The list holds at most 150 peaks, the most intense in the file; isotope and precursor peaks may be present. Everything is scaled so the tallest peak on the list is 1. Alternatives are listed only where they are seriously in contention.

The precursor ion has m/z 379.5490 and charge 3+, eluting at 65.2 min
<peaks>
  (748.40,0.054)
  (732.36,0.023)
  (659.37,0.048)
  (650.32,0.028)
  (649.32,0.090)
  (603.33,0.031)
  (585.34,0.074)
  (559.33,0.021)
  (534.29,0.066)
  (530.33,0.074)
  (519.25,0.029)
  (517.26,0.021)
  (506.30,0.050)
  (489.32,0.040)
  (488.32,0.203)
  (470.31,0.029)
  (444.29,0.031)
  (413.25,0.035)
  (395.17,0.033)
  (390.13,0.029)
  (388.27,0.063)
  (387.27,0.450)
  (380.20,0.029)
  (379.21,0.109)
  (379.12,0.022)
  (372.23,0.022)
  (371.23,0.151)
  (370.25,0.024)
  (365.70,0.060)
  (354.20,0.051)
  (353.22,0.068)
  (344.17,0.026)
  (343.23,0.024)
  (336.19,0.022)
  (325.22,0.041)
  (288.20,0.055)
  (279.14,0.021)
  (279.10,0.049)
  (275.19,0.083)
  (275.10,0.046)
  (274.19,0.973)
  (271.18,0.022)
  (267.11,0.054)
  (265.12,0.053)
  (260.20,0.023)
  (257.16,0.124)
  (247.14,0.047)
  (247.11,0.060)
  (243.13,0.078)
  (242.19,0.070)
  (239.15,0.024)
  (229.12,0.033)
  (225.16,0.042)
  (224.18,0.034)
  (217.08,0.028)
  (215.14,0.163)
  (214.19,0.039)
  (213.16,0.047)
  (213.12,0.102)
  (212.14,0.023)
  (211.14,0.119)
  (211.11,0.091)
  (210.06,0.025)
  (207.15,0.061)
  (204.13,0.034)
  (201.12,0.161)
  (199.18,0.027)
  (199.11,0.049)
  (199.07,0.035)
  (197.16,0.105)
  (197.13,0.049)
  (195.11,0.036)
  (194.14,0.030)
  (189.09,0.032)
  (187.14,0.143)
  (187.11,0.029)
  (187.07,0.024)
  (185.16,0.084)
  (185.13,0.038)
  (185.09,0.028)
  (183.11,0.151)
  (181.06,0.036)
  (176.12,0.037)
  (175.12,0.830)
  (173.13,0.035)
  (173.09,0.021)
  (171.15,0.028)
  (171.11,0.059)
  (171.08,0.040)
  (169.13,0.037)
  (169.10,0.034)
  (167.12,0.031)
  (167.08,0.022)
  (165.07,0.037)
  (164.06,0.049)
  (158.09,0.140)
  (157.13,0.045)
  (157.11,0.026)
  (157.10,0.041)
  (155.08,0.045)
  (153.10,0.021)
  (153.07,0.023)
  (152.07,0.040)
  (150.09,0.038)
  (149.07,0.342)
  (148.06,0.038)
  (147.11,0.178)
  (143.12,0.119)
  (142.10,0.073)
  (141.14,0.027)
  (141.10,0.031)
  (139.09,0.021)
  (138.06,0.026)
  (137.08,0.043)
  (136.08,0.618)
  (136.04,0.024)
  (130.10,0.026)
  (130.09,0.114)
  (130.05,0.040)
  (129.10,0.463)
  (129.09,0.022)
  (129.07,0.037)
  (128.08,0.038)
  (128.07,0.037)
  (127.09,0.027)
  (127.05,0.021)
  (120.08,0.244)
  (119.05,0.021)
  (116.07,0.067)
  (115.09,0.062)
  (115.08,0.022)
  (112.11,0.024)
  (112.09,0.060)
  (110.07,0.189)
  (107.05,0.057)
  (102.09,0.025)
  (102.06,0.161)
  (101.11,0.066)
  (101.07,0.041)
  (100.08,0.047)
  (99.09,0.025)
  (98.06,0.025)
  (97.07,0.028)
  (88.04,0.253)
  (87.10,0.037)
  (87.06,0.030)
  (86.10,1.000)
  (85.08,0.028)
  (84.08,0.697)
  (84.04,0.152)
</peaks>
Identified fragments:
  84.04 Imm-E-H2O
  84.08 Imm-K-NH3
  85.08 Imm-K-NH3 isotope
  86.10 Imm-L/I
  87.10 Imm-L/I isotope
  88.04 Imm-D
  101.11 a1
  102.06 Imm-E
  112.09 Imm-R-NH3
  136.08 Imm-Y
  137.08 Imm-Y isotope
  157.11 y1-H2O
  158.09 y1-NH3
  175.12 y1
  176.12 y1 isotope
  185.16 int(LV-CO)
  187.14 int(TL-CO)
  189.09 int(DT-CO)
  194.14 y3++
  197.13 int(TL-H2O)
  199.07 int(DT-H2O)
  213.16 int(LV)
  214.19 a2
  215.14 int(TL)
  217.08 int(DT)
  224.18 b2-H2O
  225.16 b2-NH3
  242.19 b2
  243.13 int(IE)
  257.16 y2-NH3
  274.19 y2
  275.19 y2 isotope
  279.10 int(YD)
  343.23 a3
  353.22 b3-H2O
  354.20 b3-NH3
  370.25 y3-NH3
  371.23 b3
  372.23 b3 isotope
  387.27 y3
  388.27 y3 isotope
  470.31 y4-H2O
  488.32 y4
  506.30 a4
  534.29 b4
  585.34 y5-H2O
  649.32 b5
  650.32 b5 isotope
  732.36 b6-H2O
  748.40 y6-H2O
Peptide call: KIEYDTLVR
Est. probability: 0.99
Alternatives: -
Elemental formula: C51H85N13O16; Monoisotopic mass: 1135.6237 Da; Precursor mass error: +1.3 ppm; Explained intensity: 58%; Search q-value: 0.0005; Observed mass: 1135.625 Da

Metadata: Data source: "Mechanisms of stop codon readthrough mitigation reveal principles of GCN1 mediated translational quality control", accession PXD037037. Organisms in this study: Caenorhabditis elegans and Homo sapiens. The protease here was trypsin. Fragmentation: HCD; instrument: Q Exactive HF.